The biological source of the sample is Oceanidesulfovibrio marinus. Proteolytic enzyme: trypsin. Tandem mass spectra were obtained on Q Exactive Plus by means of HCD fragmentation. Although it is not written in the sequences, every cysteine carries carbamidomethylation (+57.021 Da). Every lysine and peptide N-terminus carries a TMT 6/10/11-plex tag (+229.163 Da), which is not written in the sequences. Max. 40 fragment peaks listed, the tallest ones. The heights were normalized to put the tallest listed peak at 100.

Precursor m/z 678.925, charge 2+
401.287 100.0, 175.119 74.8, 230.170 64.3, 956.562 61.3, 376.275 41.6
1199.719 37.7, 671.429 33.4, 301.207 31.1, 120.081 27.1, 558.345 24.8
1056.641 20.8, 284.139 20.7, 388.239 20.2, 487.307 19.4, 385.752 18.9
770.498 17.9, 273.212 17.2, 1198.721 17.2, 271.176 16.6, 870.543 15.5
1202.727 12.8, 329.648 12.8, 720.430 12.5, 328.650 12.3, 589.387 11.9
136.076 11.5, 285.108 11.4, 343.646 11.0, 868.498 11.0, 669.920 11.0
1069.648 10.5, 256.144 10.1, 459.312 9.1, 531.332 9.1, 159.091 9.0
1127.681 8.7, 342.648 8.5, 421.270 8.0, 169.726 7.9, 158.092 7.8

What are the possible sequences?
ASVALVADILR, 0.99

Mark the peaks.
y1-NH3+ 158.092, y1+ 175.119, intact tag 230.170, y2-NH3+ 271.176, a1+ 273.212, b1+ 301.207, b2+ 388.239, y3+ 401.287, a3+ 459.312, b3+ 487.307, b4+ 558.345, parent-H2O++ 669.920, b5+ 671.429, b6+ 770.498, y8+ 870.543, b8+ 956.562, y10+ 1056.641, b9+ 1069.648

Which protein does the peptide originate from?
ATP synthase subunit alpha (atpA, A0A6P1ZNI9), residues 203 to 213.

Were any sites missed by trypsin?
No, none.

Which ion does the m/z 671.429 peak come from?
The ion at m/z 671.429 is b5+, corresponding to the first 5 residues (ASVAL), charge 1+.

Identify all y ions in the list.
y1, y3, y8 and y10.